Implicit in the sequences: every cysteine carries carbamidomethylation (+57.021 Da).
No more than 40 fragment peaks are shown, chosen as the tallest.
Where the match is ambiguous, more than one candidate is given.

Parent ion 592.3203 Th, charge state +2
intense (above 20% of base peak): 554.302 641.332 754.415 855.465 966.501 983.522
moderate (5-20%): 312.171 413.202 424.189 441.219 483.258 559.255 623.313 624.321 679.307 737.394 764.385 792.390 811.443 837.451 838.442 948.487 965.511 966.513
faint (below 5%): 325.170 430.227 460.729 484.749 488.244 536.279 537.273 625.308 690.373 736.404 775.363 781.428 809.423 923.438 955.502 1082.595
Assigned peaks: 413.202 -> b4-NH3 | 424.189 -> y3-NH3 | 430.227 -> b4 | 441.219 -> y3 | 483.258 -> y8-H2O++ | 537.273 -> y4-NH3 | 554.302 -> y4 | 641.332 -> y5 | 736.404 -> y6-H2O | 737.394 -> y6-NH3 | 754.415 -> y6 | 837.451 -> y7-H2O | 838.442 -> y7-NH3 | 855.465 -> y7 | 965.511 -> y8-H2O | 966.501 -> y8-NH3 | 983.522 -> y8 | 1082.595 -> y9
Leading candidate: TVQTLSLEHR 99%
Modified residues: none | Chemical formula: C50H86N16O17 | Error: -8.1 ppm | Share of listed intensity explained: 79% | Organism: Mus musculus | Neutral mass: 1182.626 Da

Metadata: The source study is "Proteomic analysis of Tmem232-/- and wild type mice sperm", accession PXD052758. Species of origin: Mus musculus. The protein sample was treated with trypsin for digestion. The instrument was timsTOF Pro. Fragments with a clear isotope pattern were recalculated as singly charged ions.